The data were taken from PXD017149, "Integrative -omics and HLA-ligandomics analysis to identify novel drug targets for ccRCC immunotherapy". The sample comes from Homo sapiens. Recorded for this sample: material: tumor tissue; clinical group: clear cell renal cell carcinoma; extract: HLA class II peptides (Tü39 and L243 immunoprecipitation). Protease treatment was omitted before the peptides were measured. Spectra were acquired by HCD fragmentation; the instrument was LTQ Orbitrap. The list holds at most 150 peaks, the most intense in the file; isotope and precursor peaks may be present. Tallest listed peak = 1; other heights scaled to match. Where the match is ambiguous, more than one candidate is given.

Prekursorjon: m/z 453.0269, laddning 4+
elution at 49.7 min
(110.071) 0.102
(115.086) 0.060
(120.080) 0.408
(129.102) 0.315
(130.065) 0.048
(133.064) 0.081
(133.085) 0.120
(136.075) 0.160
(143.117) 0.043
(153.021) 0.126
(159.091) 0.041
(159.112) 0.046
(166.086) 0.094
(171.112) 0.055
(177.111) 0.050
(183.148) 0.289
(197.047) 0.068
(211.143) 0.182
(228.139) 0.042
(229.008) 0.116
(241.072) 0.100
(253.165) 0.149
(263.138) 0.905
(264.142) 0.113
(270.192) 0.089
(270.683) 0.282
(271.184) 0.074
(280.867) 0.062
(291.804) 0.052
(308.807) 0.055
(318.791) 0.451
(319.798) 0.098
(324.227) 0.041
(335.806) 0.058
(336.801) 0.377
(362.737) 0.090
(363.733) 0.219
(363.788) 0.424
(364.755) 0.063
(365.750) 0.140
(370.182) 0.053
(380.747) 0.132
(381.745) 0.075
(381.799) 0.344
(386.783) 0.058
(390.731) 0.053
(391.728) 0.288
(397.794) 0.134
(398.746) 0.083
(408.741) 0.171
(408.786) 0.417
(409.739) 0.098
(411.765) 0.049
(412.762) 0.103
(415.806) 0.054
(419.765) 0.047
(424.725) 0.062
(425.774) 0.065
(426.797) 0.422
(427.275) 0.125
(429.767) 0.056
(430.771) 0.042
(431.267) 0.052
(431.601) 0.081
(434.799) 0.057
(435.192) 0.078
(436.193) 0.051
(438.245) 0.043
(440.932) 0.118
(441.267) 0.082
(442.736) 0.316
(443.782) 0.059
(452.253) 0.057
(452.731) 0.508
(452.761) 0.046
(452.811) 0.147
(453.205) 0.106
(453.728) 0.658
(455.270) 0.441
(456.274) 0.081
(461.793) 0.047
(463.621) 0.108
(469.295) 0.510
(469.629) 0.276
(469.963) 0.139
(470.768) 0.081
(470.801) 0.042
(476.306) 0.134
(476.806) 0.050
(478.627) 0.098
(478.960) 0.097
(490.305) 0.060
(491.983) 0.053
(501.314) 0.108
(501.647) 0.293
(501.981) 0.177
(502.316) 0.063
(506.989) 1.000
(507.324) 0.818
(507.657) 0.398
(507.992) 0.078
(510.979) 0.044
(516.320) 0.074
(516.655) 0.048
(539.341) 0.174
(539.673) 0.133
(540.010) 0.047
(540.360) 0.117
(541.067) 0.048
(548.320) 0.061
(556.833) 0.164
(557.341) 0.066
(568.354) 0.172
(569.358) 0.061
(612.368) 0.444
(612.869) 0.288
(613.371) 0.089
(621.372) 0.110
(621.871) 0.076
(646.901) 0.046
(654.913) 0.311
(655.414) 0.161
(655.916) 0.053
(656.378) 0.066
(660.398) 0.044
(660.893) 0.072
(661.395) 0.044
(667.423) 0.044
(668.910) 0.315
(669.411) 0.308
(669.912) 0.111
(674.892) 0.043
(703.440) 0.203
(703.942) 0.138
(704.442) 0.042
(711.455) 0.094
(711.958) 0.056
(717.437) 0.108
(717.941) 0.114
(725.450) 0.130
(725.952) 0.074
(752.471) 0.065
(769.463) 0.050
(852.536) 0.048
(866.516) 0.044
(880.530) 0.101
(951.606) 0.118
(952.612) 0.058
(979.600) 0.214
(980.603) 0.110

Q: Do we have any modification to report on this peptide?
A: No, none.

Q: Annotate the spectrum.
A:
m/z 166.086: y1 +F
m/z 263.138: y2 +P
m/z 621.372: y11 2+
m/z 270.192: b2 +LR
m/z 455.270: b4 +QG
m/z 228.139: b4 2+
m/z 568.354: b5 +I
m/z 667.423: b6 +V
m/z 548.320: b10 2+
m/z 612.368: b11 2+ +K
m/z 660.893: b12 2+ +P
m/z 440.932: b12 3+
m/z 717.437: b13 2+ +L
m/z 478.627: b13 3+
m/z 516.320: b14 3+ +L
m/z 668.910: y12-H2O 2+
m/z 253.165: b2-NH3
m/z 438.245: b4-NH3
m/z 427.275: a4
m/z 540.360: a5
m/z 324.227: int(PLL)
m/z 120.080: imm. F
m/z 264.142: y2 13C
m/z 441.267: b12 3+ 13C
m/z 456.274: b4 13C
m/z 478.960: b13 3+ 13C
m/z 516.655: b14 3+ 13C
m/z 569.358: b5 13C
m/z 612.869: b11 2+ 13C
m/z 613.371: b11 2+ 13C2
m/z 621.871: y11 2+ 13C
m/z 661.395: b12 2+ 13C
m/z 669.411: y12-H2O 2+ 13C
m/z 669.912: y12-H2O 2+ 13C2
m/z 717.941: b13 2+ 13C

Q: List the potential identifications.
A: LRQGIVQRSGKPLLPF
Reliability: near certain
Could also be: none found